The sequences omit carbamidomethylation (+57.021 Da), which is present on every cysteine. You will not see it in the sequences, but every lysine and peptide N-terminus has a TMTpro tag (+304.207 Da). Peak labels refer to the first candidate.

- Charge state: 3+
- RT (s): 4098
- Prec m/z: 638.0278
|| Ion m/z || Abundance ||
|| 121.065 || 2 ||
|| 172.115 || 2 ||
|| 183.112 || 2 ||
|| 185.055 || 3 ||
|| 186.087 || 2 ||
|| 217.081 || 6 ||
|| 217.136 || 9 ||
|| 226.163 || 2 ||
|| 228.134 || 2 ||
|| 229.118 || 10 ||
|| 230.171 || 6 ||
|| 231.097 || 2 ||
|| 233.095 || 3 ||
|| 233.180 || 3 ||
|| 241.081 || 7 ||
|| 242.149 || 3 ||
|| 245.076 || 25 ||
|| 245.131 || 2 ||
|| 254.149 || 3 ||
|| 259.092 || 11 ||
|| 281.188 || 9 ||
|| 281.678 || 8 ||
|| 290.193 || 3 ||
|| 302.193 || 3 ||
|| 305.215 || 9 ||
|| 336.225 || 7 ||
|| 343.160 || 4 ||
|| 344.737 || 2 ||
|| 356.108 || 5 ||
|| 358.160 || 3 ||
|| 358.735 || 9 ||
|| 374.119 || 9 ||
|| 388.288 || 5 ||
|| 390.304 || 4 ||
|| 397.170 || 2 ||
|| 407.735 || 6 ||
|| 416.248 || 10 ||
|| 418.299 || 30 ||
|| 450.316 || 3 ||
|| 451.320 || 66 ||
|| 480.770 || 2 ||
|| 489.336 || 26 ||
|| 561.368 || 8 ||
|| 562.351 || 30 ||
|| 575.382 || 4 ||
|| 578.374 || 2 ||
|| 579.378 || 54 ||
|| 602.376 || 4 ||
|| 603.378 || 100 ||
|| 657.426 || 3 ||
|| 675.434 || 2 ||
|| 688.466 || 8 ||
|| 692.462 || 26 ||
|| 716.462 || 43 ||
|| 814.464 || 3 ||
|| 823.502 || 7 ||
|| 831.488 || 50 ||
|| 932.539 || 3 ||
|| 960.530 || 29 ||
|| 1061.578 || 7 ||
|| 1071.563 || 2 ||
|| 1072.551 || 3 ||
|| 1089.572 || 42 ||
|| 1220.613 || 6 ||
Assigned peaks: 451.320 -> y1, 226.163 -> y1²⁺, 579.378 -> y2, 290.193 -> y2²⁺, 692.462 -> y3, 823.502 -> y4, 418.299 -> b1, 489.336 -> b2, 603.378 -> b3, 716.462 -> b4, 831.488 -> b5, 960.530 -> b6, 1089.572 -> b7, 1220.613 -> b8, 561.368 -> y2-H2O, 562.351 -> y2-NH3, 281.678 -> y2-NH3²⁺, 675.434 -> y3-NH3, 814.464 -> b5-NH3, 1071.563 -> b7-H2O, 1072.551 -> b7-NH3, 390.304 -> a1, 575.382 -> a3, 688.466 -> a4, 932.539 -> a6, 1061.578 -> a7, 186.087 -> int. AN, 217.081 -> int. DE-CO, 217.136 -> int. ML-CO, 228.134 -> int. NI, 229.118 -> int. ID, 231.097 -> int. EE-CO, 241.081 -> int. EE-H2O, 242.149 -> int. LQ, 245.076 -> int. DE, 245.131 -> int. ML, 259.092 -> int. EE, 343.160 -> int. NID, 356.108 -> int. DEE-H2O, 358.160 -> int. IDE, 374.119 -> int. DEE, 305.215 -> tag ion
ID: LANIDEEMLQK (prob. 0.99)
Molecular formula: C71[13C]14H144N16[15N]4O26S | Precursor mass error: -0.9 ppm | Organism: Homo sapiens | Residues the ladder does not order: none

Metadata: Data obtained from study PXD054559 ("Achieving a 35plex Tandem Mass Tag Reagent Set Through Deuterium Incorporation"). organism=Homo sapiens. Experimental condition: material: cells. The protease here was trypsin. Fragmentation was done with HCD.